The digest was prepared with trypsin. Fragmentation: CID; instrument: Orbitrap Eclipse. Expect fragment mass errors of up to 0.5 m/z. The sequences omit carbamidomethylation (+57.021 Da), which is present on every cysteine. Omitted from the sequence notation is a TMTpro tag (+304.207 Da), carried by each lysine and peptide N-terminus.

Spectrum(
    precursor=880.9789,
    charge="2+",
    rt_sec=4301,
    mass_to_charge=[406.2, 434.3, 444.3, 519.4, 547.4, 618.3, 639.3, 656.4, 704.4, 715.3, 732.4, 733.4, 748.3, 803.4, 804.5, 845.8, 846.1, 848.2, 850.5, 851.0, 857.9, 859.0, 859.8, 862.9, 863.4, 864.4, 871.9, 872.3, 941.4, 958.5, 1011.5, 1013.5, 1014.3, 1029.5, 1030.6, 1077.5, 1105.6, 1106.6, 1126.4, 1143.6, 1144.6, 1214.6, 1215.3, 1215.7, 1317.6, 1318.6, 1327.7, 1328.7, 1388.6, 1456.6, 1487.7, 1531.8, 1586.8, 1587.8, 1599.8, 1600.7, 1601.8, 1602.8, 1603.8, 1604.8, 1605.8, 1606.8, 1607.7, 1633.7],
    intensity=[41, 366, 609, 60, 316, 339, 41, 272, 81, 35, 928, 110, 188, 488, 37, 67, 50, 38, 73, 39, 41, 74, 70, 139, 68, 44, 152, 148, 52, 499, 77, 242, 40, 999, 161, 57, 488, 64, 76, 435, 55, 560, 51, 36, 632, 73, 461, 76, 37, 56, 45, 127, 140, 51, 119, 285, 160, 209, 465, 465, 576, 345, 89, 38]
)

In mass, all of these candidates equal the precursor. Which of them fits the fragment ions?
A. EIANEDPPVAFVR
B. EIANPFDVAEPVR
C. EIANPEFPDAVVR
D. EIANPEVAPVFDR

C, namely EIANPEFPDAVVR. The number of matched b and y ions is 10 for A, 10 for B, 17 for C and 12 for D.

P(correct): 0.99
Assigned peaks: y4+ 444.3, y6+ 656.4, y7+ 803.4, y9+ 1029.5, y10+ 1143.6, y11+ 1214.6, y12+ 1327.7, b1+ 434.3, b2+ 547.4, b3+ 618.3, b4+ 732.4, b6+ 958.5, b7+ 1105.6, b9+ 1317.6, b10+ 1388.6, b11+ 1487.7, b12+ 1586.8, y6-NH3+ 639.3, y9-H2O+ 1011.5, b4-NH3+ 715.3, b6-NH3+ 941.4, a1+ 406.2, a2+ 519.4, a4+ 704.4, a7+ 1077.5, prec-H2O++ 871.9, b4+ isotope 733.4, y7+ isotope 804.5, y9+ isotope 1030.6, b7+ isotope 1106.6, y10+ isotope 1144.6, b9+ isotope 1318.6, y12+ isotope 1328.7, b12+ isotope 1587.8